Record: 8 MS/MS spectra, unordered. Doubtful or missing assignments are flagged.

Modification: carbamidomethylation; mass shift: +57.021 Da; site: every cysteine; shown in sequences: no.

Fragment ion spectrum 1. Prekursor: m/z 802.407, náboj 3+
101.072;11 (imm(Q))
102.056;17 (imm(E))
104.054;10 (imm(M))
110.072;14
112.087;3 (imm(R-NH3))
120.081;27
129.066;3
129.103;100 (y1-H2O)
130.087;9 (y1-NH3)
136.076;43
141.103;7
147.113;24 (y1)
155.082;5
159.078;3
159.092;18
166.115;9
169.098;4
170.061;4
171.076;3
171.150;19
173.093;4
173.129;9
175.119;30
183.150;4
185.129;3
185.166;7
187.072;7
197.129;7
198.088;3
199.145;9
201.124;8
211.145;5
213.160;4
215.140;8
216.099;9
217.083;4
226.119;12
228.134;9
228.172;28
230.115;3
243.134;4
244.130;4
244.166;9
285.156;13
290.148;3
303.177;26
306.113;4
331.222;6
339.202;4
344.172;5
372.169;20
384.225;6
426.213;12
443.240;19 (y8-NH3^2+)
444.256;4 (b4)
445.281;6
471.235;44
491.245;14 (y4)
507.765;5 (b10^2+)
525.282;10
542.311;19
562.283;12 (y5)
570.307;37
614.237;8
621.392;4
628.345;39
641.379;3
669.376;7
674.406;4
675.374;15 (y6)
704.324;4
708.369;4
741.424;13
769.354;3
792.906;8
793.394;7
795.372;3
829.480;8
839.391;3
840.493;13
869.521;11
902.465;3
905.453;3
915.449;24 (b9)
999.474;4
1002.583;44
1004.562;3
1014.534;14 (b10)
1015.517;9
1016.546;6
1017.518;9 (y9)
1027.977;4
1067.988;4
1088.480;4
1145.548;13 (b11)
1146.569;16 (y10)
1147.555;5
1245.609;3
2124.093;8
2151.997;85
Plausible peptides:
  SSLRPGTSEVMLEDNLLASEQK selected as M+1: probable
Molecular formula: C100H170N28O38S
Taxon: Trypanosoma brucei

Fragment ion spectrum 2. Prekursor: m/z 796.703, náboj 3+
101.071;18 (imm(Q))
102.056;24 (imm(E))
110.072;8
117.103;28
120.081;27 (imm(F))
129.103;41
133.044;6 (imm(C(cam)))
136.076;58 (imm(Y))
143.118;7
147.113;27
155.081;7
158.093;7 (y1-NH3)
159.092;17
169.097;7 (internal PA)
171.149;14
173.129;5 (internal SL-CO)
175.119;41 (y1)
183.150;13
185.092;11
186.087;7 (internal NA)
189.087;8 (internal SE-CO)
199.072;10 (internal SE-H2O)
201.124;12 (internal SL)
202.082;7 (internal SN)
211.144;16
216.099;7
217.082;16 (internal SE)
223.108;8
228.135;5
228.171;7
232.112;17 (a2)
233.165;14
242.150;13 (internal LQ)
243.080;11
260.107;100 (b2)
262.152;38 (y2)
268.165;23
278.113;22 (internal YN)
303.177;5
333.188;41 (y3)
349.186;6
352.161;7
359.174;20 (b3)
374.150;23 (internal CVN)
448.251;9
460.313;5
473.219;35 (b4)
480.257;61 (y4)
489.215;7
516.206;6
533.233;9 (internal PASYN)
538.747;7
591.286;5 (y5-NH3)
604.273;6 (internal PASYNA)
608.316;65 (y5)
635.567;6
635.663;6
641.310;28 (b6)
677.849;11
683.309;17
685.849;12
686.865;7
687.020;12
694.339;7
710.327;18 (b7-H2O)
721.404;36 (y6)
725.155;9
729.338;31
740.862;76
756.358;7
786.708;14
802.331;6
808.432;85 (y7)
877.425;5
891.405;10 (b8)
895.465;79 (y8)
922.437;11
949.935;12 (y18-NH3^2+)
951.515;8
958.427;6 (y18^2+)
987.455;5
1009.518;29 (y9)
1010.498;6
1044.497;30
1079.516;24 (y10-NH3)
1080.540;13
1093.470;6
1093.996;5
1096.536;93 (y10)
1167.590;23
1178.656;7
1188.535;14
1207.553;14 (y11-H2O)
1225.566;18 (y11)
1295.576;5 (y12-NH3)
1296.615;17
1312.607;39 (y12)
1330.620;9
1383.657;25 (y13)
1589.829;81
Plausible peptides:
  VCVNPASYNASESNSSLQFASR: secure
Molecular formula: C99H154N30O37S
Taxon: Trypanosoma brucei
Specificity: one end was not made by the enzyme

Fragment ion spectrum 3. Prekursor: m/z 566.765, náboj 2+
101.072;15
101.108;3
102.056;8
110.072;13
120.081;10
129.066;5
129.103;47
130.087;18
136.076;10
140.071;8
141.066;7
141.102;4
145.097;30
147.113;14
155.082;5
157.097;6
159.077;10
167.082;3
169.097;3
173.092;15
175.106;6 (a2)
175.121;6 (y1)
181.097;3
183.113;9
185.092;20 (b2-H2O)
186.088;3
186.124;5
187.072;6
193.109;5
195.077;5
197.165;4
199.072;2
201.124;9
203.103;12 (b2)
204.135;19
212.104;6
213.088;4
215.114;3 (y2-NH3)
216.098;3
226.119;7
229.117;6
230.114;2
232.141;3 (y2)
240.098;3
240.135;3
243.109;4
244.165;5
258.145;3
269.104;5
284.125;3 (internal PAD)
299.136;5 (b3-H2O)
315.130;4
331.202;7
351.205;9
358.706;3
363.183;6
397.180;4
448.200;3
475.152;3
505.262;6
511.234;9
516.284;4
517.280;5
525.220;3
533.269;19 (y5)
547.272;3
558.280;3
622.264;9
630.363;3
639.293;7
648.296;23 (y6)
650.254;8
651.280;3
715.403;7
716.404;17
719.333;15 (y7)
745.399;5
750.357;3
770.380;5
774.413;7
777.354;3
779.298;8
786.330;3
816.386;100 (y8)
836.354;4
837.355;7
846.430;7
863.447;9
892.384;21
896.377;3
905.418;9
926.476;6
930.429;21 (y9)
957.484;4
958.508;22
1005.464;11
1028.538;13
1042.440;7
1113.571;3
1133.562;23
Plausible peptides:
  TTNPADSS[Formyl]VGR: uncertain
  TTNPADS[Formyl]SVGR: uncertain
Too few site-determining ions to place the modification firmly.
Taxon: Trypanosoma brucei

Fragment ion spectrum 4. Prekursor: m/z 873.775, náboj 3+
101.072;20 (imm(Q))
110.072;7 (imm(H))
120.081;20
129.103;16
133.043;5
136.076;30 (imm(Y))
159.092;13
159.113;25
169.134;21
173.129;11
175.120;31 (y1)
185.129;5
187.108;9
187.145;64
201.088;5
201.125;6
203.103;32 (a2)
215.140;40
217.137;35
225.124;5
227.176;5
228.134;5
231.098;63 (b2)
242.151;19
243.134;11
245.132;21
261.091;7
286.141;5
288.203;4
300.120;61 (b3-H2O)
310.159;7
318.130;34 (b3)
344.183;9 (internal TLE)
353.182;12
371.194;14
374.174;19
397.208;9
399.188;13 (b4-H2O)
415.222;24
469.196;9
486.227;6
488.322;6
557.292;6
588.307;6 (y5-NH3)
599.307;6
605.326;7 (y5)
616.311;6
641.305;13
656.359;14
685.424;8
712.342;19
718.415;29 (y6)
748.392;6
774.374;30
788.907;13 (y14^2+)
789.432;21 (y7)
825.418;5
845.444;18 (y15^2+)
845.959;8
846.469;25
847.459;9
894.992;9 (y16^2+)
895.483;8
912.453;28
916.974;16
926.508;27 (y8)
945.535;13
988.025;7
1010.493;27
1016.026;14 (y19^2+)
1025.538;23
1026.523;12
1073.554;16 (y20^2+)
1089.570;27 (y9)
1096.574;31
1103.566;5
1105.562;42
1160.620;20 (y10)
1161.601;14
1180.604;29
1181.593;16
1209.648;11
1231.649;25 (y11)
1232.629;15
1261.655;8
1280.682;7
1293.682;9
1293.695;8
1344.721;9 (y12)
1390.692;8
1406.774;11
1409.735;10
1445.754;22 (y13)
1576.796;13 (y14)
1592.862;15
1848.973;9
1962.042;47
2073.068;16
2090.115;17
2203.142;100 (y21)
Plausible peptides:
  TESVGN[Deamidated]GGQVLMTLAAYHALSTLER: favoured
  TESVGNGGQ[Deamidated]VLMTLAAYHALSTLER: outside chance
Too few site-determining ions to place the modification firmly.
Taxon: Trypanosoma brucei

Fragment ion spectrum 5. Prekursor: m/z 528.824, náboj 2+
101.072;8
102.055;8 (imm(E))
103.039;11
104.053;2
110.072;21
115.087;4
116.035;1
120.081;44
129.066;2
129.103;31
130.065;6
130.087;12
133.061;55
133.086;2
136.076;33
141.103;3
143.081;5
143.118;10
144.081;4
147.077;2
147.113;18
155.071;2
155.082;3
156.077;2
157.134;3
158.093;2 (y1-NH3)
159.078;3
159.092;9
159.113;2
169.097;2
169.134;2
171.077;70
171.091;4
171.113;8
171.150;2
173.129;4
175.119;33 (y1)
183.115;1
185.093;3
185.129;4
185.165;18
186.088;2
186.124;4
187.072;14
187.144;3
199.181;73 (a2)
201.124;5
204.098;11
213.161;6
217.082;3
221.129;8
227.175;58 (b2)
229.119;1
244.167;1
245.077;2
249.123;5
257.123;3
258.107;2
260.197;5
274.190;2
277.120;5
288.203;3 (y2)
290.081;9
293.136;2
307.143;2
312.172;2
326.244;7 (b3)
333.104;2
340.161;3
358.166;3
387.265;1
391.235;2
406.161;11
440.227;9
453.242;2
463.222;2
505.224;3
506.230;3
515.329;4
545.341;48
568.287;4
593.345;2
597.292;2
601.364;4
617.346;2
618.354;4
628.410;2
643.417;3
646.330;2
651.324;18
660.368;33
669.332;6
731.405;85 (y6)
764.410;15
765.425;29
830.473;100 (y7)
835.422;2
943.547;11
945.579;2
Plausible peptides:
  LLVEK[Formyl]SALR: probable
Molecular formula: C47H85N13O14
Taxon: Trypanosoma brucei

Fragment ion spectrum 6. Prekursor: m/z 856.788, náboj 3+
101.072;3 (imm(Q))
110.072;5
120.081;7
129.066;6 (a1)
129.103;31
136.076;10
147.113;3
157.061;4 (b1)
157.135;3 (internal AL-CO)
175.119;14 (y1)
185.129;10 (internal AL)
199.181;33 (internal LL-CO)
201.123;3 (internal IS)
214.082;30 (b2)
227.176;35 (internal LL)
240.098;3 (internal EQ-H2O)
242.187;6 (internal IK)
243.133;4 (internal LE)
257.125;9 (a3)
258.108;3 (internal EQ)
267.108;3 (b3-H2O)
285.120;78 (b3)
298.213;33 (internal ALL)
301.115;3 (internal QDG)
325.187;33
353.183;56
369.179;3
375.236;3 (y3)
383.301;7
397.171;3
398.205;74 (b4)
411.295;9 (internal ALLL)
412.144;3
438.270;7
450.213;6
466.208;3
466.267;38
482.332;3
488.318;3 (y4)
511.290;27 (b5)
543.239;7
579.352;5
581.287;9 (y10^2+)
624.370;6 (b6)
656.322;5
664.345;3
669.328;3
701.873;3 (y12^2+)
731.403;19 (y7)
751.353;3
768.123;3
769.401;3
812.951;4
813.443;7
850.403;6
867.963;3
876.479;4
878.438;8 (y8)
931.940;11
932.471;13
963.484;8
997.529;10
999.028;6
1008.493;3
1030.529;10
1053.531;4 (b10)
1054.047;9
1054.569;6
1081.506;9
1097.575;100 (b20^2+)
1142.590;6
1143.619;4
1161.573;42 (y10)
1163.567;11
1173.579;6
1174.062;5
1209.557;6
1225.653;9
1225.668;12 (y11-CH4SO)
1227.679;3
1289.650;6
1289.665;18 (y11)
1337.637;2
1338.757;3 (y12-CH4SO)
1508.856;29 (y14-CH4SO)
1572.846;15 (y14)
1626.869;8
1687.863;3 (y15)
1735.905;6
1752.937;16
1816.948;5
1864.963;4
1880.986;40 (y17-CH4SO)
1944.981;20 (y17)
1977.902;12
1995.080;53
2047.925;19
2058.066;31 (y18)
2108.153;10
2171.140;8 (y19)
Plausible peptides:
  [Formyl]-QGALLLEQDGIIKPWM[Oxidation]GGEISLR: probable
Molecular formula: C114H186N30O35S
Taxon: Escherichia coli

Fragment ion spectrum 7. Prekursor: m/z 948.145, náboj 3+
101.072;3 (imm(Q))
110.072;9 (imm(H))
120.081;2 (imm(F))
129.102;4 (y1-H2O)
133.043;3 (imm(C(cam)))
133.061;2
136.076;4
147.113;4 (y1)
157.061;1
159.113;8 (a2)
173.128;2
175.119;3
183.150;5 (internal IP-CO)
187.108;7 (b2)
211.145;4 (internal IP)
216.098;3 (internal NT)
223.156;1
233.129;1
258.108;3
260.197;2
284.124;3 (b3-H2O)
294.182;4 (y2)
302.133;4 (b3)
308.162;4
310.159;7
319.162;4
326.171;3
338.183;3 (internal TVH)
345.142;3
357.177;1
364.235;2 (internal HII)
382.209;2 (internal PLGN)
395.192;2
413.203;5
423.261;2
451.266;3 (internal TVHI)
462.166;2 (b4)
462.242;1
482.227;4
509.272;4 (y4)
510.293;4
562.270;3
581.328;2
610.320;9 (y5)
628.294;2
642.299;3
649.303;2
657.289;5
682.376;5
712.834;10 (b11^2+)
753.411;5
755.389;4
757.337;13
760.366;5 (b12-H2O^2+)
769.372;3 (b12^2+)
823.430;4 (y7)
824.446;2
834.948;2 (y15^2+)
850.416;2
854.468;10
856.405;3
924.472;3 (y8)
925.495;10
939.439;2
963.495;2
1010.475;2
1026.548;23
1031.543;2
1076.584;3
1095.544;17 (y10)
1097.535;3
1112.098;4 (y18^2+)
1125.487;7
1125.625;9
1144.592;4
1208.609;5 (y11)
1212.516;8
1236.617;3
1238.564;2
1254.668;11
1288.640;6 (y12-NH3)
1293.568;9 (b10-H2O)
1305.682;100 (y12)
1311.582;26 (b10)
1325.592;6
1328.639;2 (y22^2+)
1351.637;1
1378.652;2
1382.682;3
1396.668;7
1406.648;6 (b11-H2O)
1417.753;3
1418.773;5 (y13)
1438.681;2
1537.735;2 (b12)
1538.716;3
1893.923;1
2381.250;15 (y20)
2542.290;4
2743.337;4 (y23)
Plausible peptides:
  VSDCGTK[Biotin]TVHIIPLGNTNVTSQFK: probable
Molecular formula: C123H200N34O39S2
Taxon: Trypanosoma brucei

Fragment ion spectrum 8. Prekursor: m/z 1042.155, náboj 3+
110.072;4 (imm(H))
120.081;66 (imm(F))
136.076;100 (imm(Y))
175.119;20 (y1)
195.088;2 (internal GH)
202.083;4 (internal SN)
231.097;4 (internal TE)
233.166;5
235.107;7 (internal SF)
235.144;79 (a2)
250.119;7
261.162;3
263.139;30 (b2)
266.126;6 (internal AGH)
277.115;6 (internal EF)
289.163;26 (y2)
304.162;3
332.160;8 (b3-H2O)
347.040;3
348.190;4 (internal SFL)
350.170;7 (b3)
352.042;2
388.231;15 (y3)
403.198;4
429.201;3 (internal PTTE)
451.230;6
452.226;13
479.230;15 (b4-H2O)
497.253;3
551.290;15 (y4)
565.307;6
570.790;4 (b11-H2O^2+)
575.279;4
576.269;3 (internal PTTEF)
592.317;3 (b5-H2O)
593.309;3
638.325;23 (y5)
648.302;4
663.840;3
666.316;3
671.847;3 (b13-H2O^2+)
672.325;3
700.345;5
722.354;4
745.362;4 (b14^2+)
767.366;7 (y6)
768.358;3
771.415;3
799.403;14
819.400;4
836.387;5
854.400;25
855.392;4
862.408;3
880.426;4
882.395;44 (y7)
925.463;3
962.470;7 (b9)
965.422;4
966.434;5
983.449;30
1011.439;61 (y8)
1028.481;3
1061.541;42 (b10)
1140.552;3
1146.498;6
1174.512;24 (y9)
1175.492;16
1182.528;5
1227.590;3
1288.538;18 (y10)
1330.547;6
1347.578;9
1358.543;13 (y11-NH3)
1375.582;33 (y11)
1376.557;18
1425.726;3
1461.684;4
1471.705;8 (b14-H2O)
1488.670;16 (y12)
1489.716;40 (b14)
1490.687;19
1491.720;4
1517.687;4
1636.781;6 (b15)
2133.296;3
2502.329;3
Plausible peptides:
  YVSFLSAGHVPTTEFLSNYES[Formyl]ESYVNR: favoured

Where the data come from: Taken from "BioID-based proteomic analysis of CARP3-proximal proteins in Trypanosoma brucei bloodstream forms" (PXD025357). The sample was obtained from Trypanosoma brucei. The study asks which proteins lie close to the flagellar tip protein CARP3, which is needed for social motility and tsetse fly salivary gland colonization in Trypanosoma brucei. Protease used: trypsin. The instrument in this experiment was Q Exactive. The software merged each recognised isotope cluster into one peak at charge 1.